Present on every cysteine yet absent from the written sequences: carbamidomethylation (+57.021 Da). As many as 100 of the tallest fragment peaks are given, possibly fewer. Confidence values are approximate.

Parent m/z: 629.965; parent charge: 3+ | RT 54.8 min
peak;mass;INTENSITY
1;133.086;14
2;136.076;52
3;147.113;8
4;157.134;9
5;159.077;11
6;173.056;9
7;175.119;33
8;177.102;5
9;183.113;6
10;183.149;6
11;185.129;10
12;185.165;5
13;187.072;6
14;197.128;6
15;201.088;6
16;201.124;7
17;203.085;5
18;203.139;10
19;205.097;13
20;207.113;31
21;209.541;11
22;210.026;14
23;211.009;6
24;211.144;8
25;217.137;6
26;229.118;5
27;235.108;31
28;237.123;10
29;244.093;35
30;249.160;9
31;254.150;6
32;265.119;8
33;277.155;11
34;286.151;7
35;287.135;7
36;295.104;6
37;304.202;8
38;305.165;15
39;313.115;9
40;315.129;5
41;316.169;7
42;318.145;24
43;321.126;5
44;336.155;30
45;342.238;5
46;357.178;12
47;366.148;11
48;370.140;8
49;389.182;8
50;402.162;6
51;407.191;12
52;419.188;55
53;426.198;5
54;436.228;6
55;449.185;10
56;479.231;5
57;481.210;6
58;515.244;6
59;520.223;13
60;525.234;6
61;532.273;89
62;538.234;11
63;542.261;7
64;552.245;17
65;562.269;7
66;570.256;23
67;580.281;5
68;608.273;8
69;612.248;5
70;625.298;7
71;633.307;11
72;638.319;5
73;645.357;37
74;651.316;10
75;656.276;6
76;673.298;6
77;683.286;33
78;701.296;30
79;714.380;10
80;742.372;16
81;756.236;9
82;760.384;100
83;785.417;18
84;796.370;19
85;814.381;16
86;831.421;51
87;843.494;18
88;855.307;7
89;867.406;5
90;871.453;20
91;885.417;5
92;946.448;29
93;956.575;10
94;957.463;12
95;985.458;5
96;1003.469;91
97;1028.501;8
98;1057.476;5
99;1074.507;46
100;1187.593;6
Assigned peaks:
y1 175.119
y3 419.188
y4 532.273
y5 645.357
y6 760.384
y7 831.421
y8 946.448
y9 1003.469
y10 1074.507
y11 1187.593
b2 235.108
b3 336.155
b5 570.256
b6 701.296
b7 814.381
b8 885.417
b10 1057.476
y2-H2O 286.151
y2-NH3 287.135
y3-NH3 402.162
y4-NH3 515.244
y6-H2O 742.372
y9-H2O 985.458
b3-H2O 318.145
b4-H2O 481.210
b5-H2O 552.245
b6-H2O 683.286
b7-H2O 796.370
b8-H2O 867.406
a2 207.113
a5 542.261
a6 673.298
LA-CO internal 157.134
DA-CO internal 159.077
GD internal 173.056
LA internal 185.129
DA internal 187.072
S(fo)I-CO internal 201.124
AM internal 203.085
S(fo)I internal 229.118
TY-CO internal 237.123
AGD internal 244.093
TY internal 265.119
AGDA internal 315.129
AML internal 316.169
LAGD internal 357.178
YAM internal 366.148
ATYA internal 407.191
YAML internal 479.231
Y immonium 136.076
Best hit: YATYAMLAGDAS(fo)ILDER - highly likely, 90%
Mods: formylation on S12
Share of listed intensity explained: 71%
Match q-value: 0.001
From protein: Allophycocyanin beta chain (apcB, Q01952)
Neutral mass: 1886.873 Da
Residues whose order the peaks leave open: Y1-A2, Y4-A5, D15-E16

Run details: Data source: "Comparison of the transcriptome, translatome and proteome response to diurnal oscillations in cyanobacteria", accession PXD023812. This one is from Synechocystis sp. PCC 6803 substr. GT-I. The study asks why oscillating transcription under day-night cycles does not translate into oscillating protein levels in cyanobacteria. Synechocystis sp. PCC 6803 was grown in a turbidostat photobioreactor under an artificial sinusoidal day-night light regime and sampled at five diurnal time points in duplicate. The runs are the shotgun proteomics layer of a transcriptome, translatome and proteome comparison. Sample details: strain: PCC 6803 substrain GT-I; material: cells; medium: BG-11; setting: turbidostat photobioreactor, artificial day-night light regime, 7% CO2. Digestion was done with trypsin. Spectra were recorded on Q Exactive HF using HCD fragmentation.